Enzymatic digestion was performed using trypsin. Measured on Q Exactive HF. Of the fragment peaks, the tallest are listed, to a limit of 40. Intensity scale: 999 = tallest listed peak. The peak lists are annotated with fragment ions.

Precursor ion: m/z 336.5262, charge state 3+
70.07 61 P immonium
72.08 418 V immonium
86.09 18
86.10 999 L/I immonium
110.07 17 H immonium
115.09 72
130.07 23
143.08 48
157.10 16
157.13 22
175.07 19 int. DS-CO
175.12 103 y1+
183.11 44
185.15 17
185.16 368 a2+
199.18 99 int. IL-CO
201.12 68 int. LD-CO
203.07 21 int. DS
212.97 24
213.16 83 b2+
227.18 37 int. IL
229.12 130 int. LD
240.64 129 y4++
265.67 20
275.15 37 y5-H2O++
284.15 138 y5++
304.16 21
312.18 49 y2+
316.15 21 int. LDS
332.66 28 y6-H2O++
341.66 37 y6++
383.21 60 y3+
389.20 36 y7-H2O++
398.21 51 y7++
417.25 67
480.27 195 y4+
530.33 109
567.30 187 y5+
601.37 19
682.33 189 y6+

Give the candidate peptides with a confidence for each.
1. VILDSPAHR (confidence 0.99)

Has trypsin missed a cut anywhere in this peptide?
Missed sites: 0.

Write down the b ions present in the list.
b2.